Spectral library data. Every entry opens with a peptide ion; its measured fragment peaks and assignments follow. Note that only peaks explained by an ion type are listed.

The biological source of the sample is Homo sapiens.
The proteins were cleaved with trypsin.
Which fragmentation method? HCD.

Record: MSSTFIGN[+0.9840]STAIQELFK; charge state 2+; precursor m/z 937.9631
129.102	30	y1-18
130.086	8	y1-17
147.113	14	y1
191.084	8	a2
219.080	11	b2
221.129	14	internal TF-28
249.123	13	internal TF
288.100	12	b3-18
294.181	17	y2
306.111	32	b3
371.190	13	internal IQE
389.145	35	b4-18
407.157	23	b4
407.263	12	y3
536.216	19	b5-18
536.306	15	y4
554.225	15	b5
649.300	13	b6-18
664.364	24	y5
667.310	17	b6
777.461	11	y6
848.482	8	y7
928.957	10	p-18^2
949.539	14	y8
1036.570	23	y9
1151.595	19	y10
1208.613	100	y11
1321.695	31	y12
1468.756	15	y13
1469.749	17	y13 M+1
Probability: 0.99

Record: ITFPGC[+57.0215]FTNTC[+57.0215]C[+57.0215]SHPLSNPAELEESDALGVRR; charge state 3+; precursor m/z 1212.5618
120.080	55	immonium F
155.081	10	internal PG
175.118	20	y1
187.143	14	a2
197.127	41	b2-18
215.138	25	b2
302.149	10	internal FPG
315.111	31	internal PGC[+57.0215]
336.218	15	y6^2
344.195	21	b3-18
462.179	10	internal FPGC[+57.0215]
566.292	12	y10^2
622.831	13	y11^2
623.332	17	y11^2 M+1
671.427	43	y6
687.351	11	y12^2
771.396	42	y14^2
828.416	17	y15^2
871.932	18	y16^2
976.998	100	y18^2
1045.527	12	y19^2
1089.042	15	y20^2
1092.159	44	y29^3
1141.172	11	y30^3
1169.068	10	y21^2
1240.565	9	y22-17^2
1249.064	22	y22^2
1291.077	11	y23-17^2
1299.587	15	y23^2
1348.096	16	y24-17^2
1356.618	26	y24^2
1407.151	29	y25^2
1480.683	32	y26^2
1560.679	15	y27^2
1580.681	14	y28-17^2
1589.188	19	y28^2
1629.204	18	y29-17^2
1637.728	79	y29^2
1711.254	10	y30^2
Probability: 0.99